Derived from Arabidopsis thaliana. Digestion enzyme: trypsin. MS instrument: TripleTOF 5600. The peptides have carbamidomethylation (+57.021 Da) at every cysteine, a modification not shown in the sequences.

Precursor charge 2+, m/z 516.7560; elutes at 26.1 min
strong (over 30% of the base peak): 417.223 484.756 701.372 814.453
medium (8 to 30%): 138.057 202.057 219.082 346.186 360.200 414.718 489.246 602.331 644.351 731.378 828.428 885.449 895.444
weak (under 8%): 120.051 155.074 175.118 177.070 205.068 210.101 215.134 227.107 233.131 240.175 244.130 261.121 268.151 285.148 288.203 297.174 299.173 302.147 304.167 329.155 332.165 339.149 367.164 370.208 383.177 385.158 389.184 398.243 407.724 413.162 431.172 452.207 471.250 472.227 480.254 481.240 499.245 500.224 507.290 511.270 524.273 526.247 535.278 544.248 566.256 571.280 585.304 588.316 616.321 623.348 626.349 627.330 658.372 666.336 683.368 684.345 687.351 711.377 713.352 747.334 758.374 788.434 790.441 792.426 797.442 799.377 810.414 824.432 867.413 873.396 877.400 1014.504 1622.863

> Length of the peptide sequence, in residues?
Its length is 9 residues.

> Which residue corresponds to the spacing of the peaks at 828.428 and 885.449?
The residue mass of glycine (G) is 57.021, which matches the gap of 57.021.

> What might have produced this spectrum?
M(ox)GPELENAR, probability 0.99

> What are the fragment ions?
175.118 → y1
360.200 → y3
489.246 → y4
602.331 → y5
731.378 → y6
828.428 → y7
414.718 → y7^2+
885.449 → y8
205.068 → b2
544.248 → b5
585.304 → y5-17
810.414 → y7-18
367.164 → b4-64
120.051 → a1
177.070 → a2